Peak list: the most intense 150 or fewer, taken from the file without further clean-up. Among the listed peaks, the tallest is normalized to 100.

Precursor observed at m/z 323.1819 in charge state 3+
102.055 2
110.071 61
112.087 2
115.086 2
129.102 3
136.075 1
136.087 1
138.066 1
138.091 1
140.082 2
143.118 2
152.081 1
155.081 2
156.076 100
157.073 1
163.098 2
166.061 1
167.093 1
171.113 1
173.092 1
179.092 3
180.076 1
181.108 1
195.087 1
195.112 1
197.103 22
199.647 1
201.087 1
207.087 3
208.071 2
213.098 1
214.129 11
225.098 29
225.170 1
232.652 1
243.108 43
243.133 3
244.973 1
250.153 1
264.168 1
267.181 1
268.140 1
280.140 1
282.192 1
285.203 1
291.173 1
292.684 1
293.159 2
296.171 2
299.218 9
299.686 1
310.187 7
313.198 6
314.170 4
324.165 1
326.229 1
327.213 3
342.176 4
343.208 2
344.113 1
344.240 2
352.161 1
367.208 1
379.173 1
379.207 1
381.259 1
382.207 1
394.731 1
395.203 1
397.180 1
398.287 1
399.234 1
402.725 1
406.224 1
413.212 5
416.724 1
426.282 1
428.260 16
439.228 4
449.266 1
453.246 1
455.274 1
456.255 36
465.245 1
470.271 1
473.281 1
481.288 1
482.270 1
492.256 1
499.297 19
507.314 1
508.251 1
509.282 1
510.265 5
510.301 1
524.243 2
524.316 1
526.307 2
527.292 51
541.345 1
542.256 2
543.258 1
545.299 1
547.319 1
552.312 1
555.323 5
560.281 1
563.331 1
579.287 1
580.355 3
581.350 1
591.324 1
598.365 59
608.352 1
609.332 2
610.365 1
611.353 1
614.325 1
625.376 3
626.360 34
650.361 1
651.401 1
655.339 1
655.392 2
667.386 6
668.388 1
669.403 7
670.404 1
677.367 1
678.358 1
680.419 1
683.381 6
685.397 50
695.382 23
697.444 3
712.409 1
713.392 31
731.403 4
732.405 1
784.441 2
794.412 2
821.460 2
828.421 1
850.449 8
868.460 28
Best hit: VGRLEAVSH - 0.99
Elemental formula: C41H70N14O13 | Share of listed intensity explained: 57% | Bond coverage: 8 of 8 | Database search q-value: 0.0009 | Precursor neutral mass: 966.524 Da | Residues whose order the peaks leave open: none
Labelled peaks:
* 102.055 = Imm-E
* 110.071 = Imm-H
* 112.087 = Imm-R-NH3
* 129.102 = a2
* 138.066 = y1-H2O
* 143.118 = int(AV-CO)
* 156.076 = y1
* 171.113 = int(AV)
* 173.092 = int(EA-CO)
* 201.087 = int(EA)
* 214.129 = int(GR)
* 225.098 = y2-H2O
* 243.108 = y2
* 243.133 = int(LE)
* 285.203 = a3
* 296.171 = b3-NH3
* 313.198 = b3
* 314.170 = int(LEA)
* 324.165 = y3-H2O
* 327.213 = int(GRL)
* 342.176 = y3
* 395.203 = y4-H2O
* 398.287 = a4
* 399.234 = int(RLE)
* 406.224 = y7++
* 413.212 = y4
* 426.282 = b4
* 456.255 = int(GRLE)
* 470.271 = int(RLEA)
* 524.243 = y5-H2O
* 542.256 = y5
* 543.258 = y5 iso1
* 555.323 = b5
* 598.365 = a6
* 608.352 = b6-H2O
* 609.332 = b6-NH3
* 626.360 = b6
* 655.339 = y6
* 794.412 = y7-NH3
* 850.449 = y8-H2O
* 868.460 = y8

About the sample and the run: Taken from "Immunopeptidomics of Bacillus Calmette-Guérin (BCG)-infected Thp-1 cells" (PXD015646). The sample: organism: Homo sapiens infected with Mycobacterium bovis BCG; strain: THP-1; material: macrophage-like cells (PMA-differentiated); treatment: infection with BCG-GFP; extract: HLA class I-bound peptides (W6/32 immunoprecipitation); fraction: pooled odd HPLC fractions. These peptides were analyzed without prior protease digestion. Instrument of acquisition: Orbitrap Fusion Lumos.